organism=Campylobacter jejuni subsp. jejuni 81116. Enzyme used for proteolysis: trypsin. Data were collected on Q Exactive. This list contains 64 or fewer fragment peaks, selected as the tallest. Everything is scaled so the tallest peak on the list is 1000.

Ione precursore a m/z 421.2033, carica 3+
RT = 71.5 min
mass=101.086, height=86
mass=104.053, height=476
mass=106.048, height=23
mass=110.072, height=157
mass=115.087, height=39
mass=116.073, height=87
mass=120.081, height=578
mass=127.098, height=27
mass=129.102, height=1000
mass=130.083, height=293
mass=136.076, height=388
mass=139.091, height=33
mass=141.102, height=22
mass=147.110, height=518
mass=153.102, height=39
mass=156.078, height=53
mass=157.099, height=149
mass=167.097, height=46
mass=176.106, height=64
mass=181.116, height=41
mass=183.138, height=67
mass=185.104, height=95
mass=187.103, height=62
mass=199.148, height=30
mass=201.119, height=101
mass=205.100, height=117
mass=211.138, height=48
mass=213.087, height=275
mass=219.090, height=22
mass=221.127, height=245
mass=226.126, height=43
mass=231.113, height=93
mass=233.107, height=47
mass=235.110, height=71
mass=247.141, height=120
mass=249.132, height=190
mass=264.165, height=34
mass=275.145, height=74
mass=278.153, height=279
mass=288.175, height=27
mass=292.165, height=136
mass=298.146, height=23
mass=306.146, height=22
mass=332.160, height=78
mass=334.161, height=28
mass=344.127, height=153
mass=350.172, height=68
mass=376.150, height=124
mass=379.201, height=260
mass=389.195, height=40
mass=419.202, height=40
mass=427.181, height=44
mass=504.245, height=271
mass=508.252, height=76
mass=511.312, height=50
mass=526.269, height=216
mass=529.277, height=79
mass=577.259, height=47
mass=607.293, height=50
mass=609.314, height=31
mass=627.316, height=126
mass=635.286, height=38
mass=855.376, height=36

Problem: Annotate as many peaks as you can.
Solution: 278.153 -> y2 | 379.201 -> y3 | 526.269 -> y4 | 627.316 -> y5 | 292.165 -> b2 | 504.245 -> b4 | 635.286 -> b5 | 129.102 -> y1-H2O | 855.376 -> y7-H2O | 607.293 -> a5 | 332.160 -> int. TFT-H2O | 344.127 -> int. PDM | 350.172 -> int. TFT | 376.150 -> int. YPD | 104.053 -> immonium M | 120.081 -> immonium F | 136.076 -> immonium Y

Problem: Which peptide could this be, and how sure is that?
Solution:
1. KYPDMTFTMK 99%